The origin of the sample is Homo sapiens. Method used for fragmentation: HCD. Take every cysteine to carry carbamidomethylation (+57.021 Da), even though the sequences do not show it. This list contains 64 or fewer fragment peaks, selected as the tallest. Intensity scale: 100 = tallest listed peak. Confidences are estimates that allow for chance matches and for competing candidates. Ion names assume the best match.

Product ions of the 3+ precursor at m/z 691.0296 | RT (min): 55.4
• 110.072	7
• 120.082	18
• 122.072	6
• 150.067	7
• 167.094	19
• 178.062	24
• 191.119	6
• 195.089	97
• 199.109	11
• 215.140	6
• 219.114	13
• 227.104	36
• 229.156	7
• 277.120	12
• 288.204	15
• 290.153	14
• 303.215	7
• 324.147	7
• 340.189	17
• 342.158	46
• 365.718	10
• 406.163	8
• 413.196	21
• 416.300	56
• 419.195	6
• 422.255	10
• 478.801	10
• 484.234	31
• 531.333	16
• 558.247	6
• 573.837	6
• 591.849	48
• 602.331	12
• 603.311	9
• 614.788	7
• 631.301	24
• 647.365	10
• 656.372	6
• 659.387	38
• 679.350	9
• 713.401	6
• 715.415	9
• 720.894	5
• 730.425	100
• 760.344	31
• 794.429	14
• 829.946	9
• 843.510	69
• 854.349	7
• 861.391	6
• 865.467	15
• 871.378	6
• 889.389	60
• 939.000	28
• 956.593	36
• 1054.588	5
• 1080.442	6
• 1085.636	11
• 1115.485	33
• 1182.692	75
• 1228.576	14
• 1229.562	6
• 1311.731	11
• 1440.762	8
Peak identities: y2 +RK (303.22) | y3 +I (416.30) | y4 +D (531.33) | y5 +Q (659.39) | y6 +A (730.43) | y6++ (365.72) | y7 +L (843.51) | y7++ (422.26) | y8 +L (956.59) | y8++ (478.80) | y9 +E (1085.64) | y10 +P (1182.69) | y10++ (591.85) | y11 +E (1311.73) | y11++ (656.37) | y12++ +E (720.89) | y13++ +F (794.43) | y14++ +A (829.95) | y15++ +A (865.47) | y16++ +F (939.00) | b2 +GH (195.09) | b3 +F (342.16) | b4 +A (413.20) | b5 +A (484.23) | b6 +F (631.30) | b7 +E (760.34) | b8 +E (889.39) | b10 +PE (1115.49) | b10++ (558.25) | b11 +L (1228.58) | b11++ (614.79) | y6-NH3 (713.40) | y11-H2O++ (647.37) | b3-H2O (324.15) | b8-H2O (871.38) | a2 (167.09) | a6 (603.31) | a8 (861.39) | int(FA-CO) (191.12) | int(EP-CO) (199.11) | int(FA) (219.11) | int(EP) (227.10) | int(FE) (277.12) | int(FAA) (290.15) | int(PEL) (340.19) | int(FEE) (406.16) | int(AAFE) (419.20) | H immonium (110.07) | F immonium (120.08)
Putative peptide: GHFAAFEEPELLAQDIRK (confidence 99%)
Molecular formula: C94H143N25O28 | Theoretical neutral mass: 2070.0534 Da | Error: +6.5 ppm | Source protein: Epoxide hydrolase 1 (EPHX1, P07099) | Residues: 430-447 | Protein's organism: Homo sapiens | Measured neutral mass: 2070.067 Da